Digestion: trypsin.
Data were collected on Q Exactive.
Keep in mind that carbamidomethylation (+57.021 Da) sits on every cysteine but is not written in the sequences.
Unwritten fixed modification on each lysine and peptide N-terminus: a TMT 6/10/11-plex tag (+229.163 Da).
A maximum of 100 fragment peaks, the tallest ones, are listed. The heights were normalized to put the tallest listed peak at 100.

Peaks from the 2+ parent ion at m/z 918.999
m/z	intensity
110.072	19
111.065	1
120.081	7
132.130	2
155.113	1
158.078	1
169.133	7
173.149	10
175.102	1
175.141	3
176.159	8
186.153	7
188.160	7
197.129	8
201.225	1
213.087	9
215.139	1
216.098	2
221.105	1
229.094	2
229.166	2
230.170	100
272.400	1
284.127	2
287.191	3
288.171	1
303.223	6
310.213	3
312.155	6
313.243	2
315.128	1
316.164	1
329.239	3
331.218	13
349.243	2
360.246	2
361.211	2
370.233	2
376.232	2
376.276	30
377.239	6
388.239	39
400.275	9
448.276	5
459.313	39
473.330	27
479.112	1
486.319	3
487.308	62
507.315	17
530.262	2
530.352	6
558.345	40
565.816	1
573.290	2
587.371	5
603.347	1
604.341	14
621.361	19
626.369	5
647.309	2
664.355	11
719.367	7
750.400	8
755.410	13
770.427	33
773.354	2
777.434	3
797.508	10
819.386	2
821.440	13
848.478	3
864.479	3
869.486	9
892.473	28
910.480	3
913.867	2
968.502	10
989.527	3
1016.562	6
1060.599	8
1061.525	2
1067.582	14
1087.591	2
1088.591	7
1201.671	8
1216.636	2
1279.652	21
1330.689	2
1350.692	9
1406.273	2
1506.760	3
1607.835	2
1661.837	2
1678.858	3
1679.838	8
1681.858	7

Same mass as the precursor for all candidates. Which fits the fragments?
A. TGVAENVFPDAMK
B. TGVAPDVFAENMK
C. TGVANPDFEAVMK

Choice B, TGVAPDVFAENMK.

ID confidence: near certain, 99%
Explained peaks: 120.08 imm F, 213.09 int(PD), 230.17 intact tag, 303.22 a1, 312.16 int(PDV), 315.13 int(AEN), 331.22 b1, 360.25 a2, 370.23 b2-H2O, 376.28 y1, 388.24 b2, 459.31 a3, 487.31 b3, 507.32 y2, 530.26 int(PDVFA), 530.35 a4, 558.35 b4, 603.35 y3-H2O, 604.34 y3-NH3, 621.36 y3, 750.40 y4, 770.43 b6, 821.44 y5, 869.49 b7, 910.48 precursor-NH3^2+, 968.50 y6, 1016.56 b8, 1067.58 y7, 1087.59 b9, 1216.64 b10, 1279.65 y9, 1330.69 b11, 1350.69 y10, 1506.76 y12